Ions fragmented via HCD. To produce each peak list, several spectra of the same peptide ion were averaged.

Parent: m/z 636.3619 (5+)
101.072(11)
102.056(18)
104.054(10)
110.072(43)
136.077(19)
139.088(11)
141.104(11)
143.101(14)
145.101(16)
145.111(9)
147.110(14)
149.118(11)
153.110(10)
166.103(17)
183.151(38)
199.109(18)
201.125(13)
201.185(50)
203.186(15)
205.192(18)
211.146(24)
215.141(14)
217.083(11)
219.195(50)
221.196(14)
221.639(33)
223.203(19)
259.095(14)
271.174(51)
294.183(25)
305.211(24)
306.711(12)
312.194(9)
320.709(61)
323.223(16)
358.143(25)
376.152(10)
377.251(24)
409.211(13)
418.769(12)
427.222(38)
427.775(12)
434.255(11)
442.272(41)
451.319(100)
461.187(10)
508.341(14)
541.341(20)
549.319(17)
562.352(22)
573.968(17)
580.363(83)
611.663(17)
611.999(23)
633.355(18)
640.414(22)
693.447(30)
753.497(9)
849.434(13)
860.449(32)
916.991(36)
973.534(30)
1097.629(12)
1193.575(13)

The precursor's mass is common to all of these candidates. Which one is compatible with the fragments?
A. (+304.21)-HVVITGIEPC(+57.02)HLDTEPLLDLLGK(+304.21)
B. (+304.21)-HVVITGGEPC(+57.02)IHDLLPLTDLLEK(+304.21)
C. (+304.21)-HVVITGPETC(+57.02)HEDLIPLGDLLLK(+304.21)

(+304.21)-HVVITGGEPC(+57.02)IHDLLPLTDLLEK(+304.21), candidate B. In terms of matched b and y ions, the counts are 11 for A, 19 for B and 10 for C.

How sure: high
Identified fragments:
451.319 y1
580.363 y2
693.447 y3
442.272 b1
221.639 b1^2
541.341 b2
271.174 b2^2
640.414 b3
320.709 b3^2
753.497 b4
377.251 b4^2
427.775 b5^2
1097.629 b8
549.319 b8^2
860.449 b13^2
573.968 b13^3
916.991 b14^2
611.663 b14^3
973.534 b15^2
562.352 y2-H2O
418.769 b5-H2O^2
183.151 int. LP-CO
211.146 int. LP
215.141 int. IT
217.083 int. TD
294.183 int. PLT-H2O
312.194 int. PLT
427.222 int. PLTD
102.056 imm E
110.072 imm H
305.211 intact tag
611.999 b14^3 iso1